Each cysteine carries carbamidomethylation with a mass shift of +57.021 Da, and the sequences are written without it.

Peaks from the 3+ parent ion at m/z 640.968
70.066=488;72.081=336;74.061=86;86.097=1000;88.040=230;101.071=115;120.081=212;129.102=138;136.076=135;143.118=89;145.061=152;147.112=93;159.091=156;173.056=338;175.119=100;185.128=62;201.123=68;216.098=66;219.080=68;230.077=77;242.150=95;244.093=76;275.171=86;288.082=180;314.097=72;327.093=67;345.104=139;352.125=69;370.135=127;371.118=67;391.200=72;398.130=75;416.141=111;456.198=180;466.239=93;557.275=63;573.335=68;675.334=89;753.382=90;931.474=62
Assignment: DGDGAGVM(+15.99)TGIPHDFFIR
How sure: fairly confident
Modified residues: oxidation on M8
Calculated monoisotopic mass: 1919.8836 Da
Bond coverage: 7 of 17
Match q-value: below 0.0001
Protein: Glutamate synthase [NADH] (CNAG_04862, J9VXJ9)
Residues: 41-58
Interpreted peaks: 70.066 [immonium P]; 72.081 [immonium V]; 74.061 [immonium T]; 86.097 [immonium L/I]; 88.040 [a1]; 120.081 [immonium F]; 145.061 [a2]; 173.056 [b2]; 175.119 [y1]; 230.077 [internal GDG]; 244.093 [internal DGA]; 288.082 [b3]; 327.093 [b4-H2O]; 345.104 [b4]; 398.130 [b5-H2O]; 416.141 [b5]; 466.239 [y7(2+)]; 675.334 [y11(2+)]; 753.382 [y13(2+)]; 931.474 [y7]

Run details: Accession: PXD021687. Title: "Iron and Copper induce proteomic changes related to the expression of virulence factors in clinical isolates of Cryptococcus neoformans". The origin of the sample is Cryptococcus neoformans VNI. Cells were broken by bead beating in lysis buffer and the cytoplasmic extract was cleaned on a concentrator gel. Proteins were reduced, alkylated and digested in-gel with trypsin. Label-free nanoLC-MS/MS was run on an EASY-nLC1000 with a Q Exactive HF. Experimental condition: strain: clinical isolate 2807 (VNI); material: cytoplasmic protein extract of yeast cells; medium: minimal medium. The enzyme used for digestion was trypsin. Tandem mass spectra were obtained on Q Exactive HF.